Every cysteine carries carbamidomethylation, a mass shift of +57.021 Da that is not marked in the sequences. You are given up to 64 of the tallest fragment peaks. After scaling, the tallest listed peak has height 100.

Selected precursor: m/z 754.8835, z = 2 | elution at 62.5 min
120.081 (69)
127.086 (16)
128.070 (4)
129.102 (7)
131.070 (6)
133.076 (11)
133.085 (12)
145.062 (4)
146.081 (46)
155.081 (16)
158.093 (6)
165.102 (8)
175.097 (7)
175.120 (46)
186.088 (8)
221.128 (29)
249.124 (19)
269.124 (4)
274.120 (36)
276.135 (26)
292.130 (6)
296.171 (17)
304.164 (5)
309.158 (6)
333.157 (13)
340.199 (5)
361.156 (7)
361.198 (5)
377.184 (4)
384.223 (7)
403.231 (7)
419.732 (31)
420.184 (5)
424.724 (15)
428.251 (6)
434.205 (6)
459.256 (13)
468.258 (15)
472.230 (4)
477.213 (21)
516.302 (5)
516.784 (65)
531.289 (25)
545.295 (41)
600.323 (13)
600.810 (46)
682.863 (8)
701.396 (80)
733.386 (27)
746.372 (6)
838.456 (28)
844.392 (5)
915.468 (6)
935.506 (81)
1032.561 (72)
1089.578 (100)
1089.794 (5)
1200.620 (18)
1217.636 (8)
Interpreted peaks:
m/z 120.08: imm F
m/z 127.09: internal-GP-CO
m/z 145.06: b1
m/z 155.08: internal-GP
m/z 158.09: y1-NH3
m/z 175.12: y1
m/z 186.09: internal-QG
m/z 274.12: b2-H2O
m/z 276.14: internal-FQ
m/z 292.13: b2
m/z 304.16: y2
m/z 333.16: internal-FQG
m/z 403.23: y3
m/z 419.73: y7++
m/z 420.18: b3
m/z 459.26: y8-H2O++
m/z 468.26: y8++
m/z 477.21: b4
m/z 516.78: y9++
m/z 531.29: y4
m/z 545.30: y10++
m/z 600.32: y11-H2O++
m/z 600.81: y11-NH3++
m/z 682.86: y12++
m/z 701.40: y6
m/z 746.37: p-NH3++
m/z 838.46: y7
m/z 935.51: y8
m/z 1032.56: y9
m/z 1089.58: y10
m/z 1200.62: y11-NH3
m/z 1217.64: y11
Best hit: [Carbamyl]-TFQGPPHGIQVER
Probability: 90%
Competing matches: -
Molecular formula: C66H101N21O20 | Calculated monoisotopic mass: 1507.7532 Da | Precursor error: -0.5 ppm | Matched intensity: 77% | Cleavages seen: 11 of 12 | Precursor neutral mass: 1507.752 Da | Order taken from the database: G8-I9

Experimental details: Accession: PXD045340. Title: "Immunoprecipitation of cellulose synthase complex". The sample was sourced from Arabidopsis thaliana. Sample details: material: seedlings; genotype: expressing LTi6b-GFP; treatment: control bait LTi6b-GFP; time: 10 days old; extract: GFP-Trap immunoprecipitation, on-bead trypsin digest. Proteolysis: trypsin. Note that the data were acquired on Q Exactive with HCD fragmentation.